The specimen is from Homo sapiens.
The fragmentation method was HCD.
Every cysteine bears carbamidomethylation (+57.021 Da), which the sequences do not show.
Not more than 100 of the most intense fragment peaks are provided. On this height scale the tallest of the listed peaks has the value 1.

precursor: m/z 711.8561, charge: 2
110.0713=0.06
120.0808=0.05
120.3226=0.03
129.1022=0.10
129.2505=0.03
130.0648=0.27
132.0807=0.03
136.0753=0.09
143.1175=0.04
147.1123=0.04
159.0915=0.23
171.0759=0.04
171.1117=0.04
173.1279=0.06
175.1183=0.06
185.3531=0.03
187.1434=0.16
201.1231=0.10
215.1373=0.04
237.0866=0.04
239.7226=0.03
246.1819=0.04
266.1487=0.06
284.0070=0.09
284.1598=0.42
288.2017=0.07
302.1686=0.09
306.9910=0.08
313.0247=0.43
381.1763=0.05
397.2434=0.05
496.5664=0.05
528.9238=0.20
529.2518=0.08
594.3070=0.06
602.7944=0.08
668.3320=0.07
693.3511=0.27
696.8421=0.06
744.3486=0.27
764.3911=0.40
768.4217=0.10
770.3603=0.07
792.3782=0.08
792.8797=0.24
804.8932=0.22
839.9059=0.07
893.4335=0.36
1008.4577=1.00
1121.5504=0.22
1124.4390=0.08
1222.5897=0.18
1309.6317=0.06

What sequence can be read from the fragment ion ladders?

For precursor m/z 711.8561 and charge 2+: neutral mass 1421.698 Da.

y ladder as read from the C-terminus, with water plus a proton (19.018) as the base:
y1 175.1183: +156.1005 = R
y2 288.2017: +113.0834 = L/I
y? 693.3511: +405.1494 = an unresolved gap
y? 764.3911: +71.0400 = A
y? 893.4335: +129.0424 = E
y? 1008.4577: +115.0242 = D
y? 1121.5504: +113.0927 = L/I
y? 1222.5897: +101.0393 = T
y? 1309.6317: +87.0420 = S
From: last y ion; to: whole peptide (MH+); difference: 113.07 = L/I

We read the b series from the N-terminus, starting from a proton (1.007):
b2 201.1231: +200.1158 = perhaps L/I + S, or T + V (order unknown)
b3 302.1686: +101.0455 = T

The steps fix LSTLDEA<gap 405.1494>LR, where a mass stands for residues that they leave open. Each L may be isoleucine.

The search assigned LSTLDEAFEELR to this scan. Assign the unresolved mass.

Gap 405.1494 -> FEE (405.154)
Total: 1421.704 Da calculated, 1421.698 Da from the precursor.

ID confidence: 0.99
Peak labels: 120.0808 imm(F), 173.1279 a2, 175.1183 y1, 187.1434 internal-TL-CO, 201.1231 b2, 215.1373 internal-TL, 284.1598 b3-H2O, 288.2017 y2, 302.1686 b3, 397.2434 b4-H2O, 602.7944 y10-H2O²⁺, 693.3511 y5, 764.3911 y6, 893.4335 y7, 1008.4577 y8, 1121.5504 y9, 1222.5897 y10, 1309.6317 y11